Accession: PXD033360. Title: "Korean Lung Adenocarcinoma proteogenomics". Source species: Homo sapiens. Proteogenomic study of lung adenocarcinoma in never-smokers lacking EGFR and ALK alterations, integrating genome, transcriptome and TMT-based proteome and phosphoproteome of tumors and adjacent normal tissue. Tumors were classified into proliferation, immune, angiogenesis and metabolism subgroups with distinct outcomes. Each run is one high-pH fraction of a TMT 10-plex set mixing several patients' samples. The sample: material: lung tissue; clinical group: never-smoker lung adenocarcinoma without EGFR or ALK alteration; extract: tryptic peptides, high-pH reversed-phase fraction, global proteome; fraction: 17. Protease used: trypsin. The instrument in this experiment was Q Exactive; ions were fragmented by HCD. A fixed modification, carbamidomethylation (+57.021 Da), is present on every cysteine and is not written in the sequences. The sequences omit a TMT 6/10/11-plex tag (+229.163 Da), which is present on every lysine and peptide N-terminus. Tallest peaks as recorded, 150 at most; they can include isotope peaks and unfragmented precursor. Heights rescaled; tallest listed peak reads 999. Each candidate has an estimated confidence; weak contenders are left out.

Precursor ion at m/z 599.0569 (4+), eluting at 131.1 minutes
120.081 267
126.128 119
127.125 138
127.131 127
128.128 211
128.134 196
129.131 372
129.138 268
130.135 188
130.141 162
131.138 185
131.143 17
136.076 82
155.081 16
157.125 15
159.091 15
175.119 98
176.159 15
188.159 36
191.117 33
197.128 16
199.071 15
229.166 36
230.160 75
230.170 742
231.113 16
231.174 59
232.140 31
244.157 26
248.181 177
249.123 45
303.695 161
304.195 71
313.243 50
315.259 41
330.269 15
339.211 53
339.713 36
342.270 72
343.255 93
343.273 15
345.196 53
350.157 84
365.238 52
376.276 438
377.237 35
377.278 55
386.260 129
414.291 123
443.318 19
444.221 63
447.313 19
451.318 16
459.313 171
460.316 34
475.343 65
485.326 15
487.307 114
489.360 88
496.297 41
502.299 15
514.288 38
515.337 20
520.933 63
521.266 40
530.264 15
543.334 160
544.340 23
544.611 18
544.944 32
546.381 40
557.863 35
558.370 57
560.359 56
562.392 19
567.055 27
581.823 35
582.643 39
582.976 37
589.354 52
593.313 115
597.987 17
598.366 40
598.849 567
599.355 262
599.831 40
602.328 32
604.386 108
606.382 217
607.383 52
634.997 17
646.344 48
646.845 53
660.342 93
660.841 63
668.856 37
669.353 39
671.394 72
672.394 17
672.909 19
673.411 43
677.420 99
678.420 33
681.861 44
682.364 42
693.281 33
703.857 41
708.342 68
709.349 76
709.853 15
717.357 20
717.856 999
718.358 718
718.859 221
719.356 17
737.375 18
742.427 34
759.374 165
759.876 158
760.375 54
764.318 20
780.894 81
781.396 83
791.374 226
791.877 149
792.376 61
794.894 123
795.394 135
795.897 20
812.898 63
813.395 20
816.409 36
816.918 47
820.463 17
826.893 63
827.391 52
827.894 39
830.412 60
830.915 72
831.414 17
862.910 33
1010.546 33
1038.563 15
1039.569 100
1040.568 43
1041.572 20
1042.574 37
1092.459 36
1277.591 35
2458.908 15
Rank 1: LAEQAERYEDM[+15.9949]AAFM[+15.9949]K
Certainty: strong
PTMs: oxidation on M11 and oxidation on M15
Explained intensity: 57%
Species: Homo sapiens
Measured neutral mass: 2392.198 Da
Residues whose order the peaks leave open: E6-R7, Y8-E9, A13-M15
Assigned peaks:
m/z 120.081: F immonium
m/z 126.128: reporter ion
m/z 127.125: reporter ion
m/z 127.131: reporter ion
m/z 128.128: reporter ion
m/z 128.134: reporter ion
m/z 129.131: reporter ion
m/z 129.138: reporter ion
m/z 130.135: reporter ion
m/z 130.141: reporter ion
m/z 131.138: reporter ion
m/z 131.143: reporter ion
m/z 136.076: Y immonium
m/z 230.170: cleaved tag
m/z 231.174: cleaved tag iso1
m/z 315.259: a1
m/z 343.255: b1
m/z 376.276: y1
m/z 377.278: y1 iso1
m/z 414.291: b2
m/z 459.313: y2-64
m/z 460.316: y2-64 iso1
m/z 514.288: b7^2+
m/z 515.337: a3
m/z 543.334: b3
m/z 544.340: b3 iso1
m/z 606.382: y3-64
m/z 607.383: y3-64 iso1
m/z 660.342: b9^2+
m/z 660.841: b9^2+ iso1
m/z 671.394: b4
m/z 672.394: b4 iso1
m/z 677.420: y4-64
m/z 678.420: y4-64 iso1
m/z 709.349: b10-17^2+
m/z 709.853: b10-17^2+ iso1
m/z 717.856: b10^2+
m/z 718.358: b10^2+ iso1
m/z 718.859: b10^2+ iso2
m/z 719.356: b10^2+ iso3
m/z 742.427: b5
m/z 791.374: b11^2+
m/z 791.877: b11^2+ iso1
m/z 792.376: b11^2+ iso2
m/z 826.893: b12^2+
m/z 827.391: b12^2+ iso1
m/z 827.894: b12^2+ iso2
m/z 1010.546: b7-17